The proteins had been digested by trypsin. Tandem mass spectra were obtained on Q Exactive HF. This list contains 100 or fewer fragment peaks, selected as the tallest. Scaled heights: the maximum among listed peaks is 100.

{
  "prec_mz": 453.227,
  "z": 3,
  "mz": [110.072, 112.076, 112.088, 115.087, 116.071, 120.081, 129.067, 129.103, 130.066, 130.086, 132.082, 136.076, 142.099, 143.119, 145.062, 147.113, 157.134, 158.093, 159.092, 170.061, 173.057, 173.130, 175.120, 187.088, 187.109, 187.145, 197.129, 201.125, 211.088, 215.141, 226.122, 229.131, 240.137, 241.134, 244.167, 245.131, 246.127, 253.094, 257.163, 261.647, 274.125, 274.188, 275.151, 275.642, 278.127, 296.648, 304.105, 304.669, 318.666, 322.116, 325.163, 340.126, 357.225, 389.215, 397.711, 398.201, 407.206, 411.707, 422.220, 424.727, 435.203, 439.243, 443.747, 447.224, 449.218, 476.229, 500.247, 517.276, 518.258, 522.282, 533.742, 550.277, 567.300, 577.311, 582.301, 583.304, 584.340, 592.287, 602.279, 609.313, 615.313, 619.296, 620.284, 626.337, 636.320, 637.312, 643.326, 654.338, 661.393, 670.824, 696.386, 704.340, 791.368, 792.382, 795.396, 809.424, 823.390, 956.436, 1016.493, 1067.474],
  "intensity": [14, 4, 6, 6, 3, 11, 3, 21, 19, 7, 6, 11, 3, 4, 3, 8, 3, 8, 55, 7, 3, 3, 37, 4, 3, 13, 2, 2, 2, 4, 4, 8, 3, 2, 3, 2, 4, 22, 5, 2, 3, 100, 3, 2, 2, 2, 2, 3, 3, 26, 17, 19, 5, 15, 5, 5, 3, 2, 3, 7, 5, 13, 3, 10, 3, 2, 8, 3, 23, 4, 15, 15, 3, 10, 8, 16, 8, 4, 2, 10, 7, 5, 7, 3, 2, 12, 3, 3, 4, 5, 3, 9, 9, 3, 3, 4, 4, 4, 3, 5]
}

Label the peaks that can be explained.
175.120 → y1 +R
274.188 → y2 +V
389.215 → y3 +D
518.258 → y4 +Q(deam)
704.340 → y5 +W
791.368 → y6 +S
1016.493 → y8 +PQ
615.313 → y10²⁺ +GR
439.243 → b4
567.300 → b5 +Q
654.338 → b6 +S
592.287 → b10²⁺
257.163 → y2-NH3
500.247 → y4-H2O
325.163 → b3-NH3
422.220 → b4-NH3
550.277 → b5-NH3
275.151 → b5-H2O²⁺
275.642 → b5-NH3²⁺
636.320 → b6-H2O
637.312 → b6-NH3
318.666 → b6-H2O²⁺
823.390 → b7-NH3
411.707 → b7-H2O²⁺
476.229 → b8-H2O²⁺
1067.474 → b9-NH3
533.742 → b9-H2O²⁺
158.093 → a2
626.337 → a6
447.224 → p-H2O³⁺
226.122 → internal PQ
112.088 → imm. R-NH3
159.092 → imm. W

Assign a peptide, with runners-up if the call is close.
QGRPQSWQ(deam)DVR (confidence 0.99)

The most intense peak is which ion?
It is y2 at m/z 274.188: the last 2 residues (VR), charge 1+.

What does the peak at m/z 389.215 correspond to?
m/z 389.215 is assigned as y3, that is, the last 3 residues (DVR), charge 1+.